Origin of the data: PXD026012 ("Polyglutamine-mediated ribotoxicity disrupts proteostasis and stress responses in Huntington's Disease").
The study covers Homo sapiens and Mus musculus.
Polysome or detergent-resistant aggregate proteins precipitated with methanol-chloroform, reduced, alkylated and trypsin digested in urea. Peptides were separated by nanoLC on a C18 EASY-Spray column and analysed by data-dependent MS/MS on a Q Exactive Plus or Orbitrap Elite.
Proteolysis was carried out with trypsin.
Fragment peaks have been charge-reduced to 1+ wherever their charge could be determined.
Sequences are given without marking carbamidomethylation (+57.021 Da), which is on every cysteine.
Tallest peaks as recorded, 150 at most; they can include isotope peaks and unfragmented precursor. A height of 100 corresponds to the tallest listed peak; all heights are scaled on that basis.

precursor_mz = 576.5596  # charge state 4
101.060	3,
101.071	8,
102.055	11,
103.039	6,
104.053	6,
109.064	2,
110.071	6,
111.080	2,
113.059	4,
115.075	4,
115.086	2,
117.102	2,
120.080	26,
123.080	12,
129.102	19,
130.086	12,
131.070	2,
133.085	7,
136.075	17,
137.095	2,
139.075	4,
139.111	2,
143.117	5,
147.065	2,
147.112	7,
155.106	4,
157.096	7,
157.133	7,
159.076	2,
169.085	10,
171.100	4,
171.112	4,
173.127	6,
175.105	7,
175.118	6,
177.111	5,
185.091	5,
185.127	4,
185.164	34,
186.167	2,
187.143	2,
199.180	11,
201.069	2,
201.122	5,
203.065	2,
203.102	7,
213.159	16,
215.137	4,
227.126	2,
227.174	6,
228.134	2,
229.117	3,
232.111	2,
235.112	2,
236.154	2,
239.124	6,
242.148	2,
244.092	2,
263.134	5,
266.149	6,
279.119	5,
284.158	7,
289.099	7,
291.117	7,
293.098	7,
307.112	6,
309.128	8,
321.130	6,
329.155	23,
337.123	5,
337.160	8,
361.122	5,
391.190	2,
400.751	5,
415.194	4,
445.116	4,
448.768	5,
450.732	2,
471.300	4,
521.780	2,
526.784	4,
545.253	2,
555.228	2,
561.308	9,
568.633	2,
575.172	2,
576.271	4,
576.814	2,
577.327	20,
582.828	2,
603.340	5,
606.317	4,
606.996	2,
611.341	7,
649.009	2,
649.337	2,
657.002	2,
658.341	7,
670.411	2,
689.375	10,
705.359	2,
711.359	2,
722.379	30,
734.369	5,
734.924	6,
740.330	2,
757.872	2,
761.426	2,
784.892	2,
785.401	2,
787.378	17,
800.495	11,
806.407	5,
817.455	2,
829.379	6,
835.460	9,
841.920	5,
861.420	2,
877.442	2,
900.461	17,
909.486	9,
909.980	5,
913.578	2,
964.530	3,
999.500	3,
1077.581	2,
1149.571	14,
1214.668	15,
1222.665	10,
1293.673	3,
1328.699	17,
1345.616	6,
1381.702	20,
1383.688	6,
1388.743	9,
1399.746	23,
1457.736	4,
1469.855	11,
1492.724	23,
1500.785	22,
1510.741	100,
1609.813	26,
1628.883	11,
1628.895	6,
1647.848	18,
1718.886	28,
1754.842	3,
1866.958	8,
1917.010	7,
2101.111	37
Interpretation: TTPSVVAFTADGERLVGMPAKR
Conf.: 90%
Elemental formula: C100H167N29O31S | Monoisotopic mass: 2302.2104 Da | Matched intensity: 22%
Assigned peaks:
  175.118 y1
  471.300 y4
  236.154 y4(2+)
  1328.699 y12
  1399.746 y13
  1500.785 y14
  1647.848 y15
  1718.886 y16
  909.486 y17(2+)
  1917.010 y18
  2101.111 y20
  203.102 b2
  185.091 b2-H2O
  175.105 a2
  244.092 int. ADG
  266.149 int. PSV-H2O
  284.158 int. PSV
  102.055 immonium E
  104.053 immonium M
  120.080 immonium F
  909.980 y17(2+) 13C